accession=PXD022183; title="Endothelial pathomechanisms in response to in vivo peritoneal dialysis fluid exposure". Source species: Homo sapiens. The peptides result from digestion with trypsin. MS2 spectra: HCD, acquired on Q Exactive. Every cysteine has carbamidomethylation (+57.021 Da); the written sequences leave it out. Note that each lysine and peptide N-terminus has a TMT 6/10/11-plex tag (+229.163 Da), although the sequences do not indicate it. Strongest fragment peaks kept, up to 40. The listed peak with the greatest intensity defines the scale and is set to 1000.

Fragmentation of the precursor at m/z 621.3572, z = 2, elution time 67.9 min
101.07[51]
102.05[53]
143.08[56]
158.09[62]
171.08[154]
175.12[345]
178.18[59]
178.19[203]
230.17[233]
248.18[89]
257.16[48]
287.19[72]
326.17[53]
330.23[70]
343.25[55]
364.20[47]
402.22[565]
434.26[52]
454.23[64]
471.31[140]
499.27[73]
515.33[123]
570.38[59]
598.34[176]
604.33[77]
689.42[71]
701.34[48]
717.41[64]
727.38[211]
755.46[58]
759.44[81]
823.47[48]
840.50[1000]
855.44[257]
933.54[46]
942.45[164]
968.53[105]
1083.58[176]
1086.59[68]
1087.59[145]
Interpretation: GDPVEQLVR
Assignment confidence: 99%
PTMs: only the fixed ones
Molecular formula: C51[13C]4H93N14[15N]O17
Monoisotopic mass: 1240.6978 Da
Precursor error: +1.6 ppm
Matched intensity: 64%
Bonds covered: 8 of 8
Protein: Tensin-2 (TNS2, Q63HR2)
Taxon: Homo sapiens
Observed mass: 1240.700 Da
Order not shown by the fragments: none
Annotation:
- y7, 840.50
- b2, 402.22
- y1, 175.12
- b6, 855.44
- intact tag, 230.17
- b5, 727.38
- b4, 598.34
- y4, 515.33
- b7, 968.53
- b3, 499.27
- b1, 287.19
- int. PVEQ, 454.23
- y1-NH3, 158.09
- int. PVE, 326.17
- E immonium, 102.05
- Q immonium, 101.07
- y2-NH3, 257.16
- y7-NH3, 823.47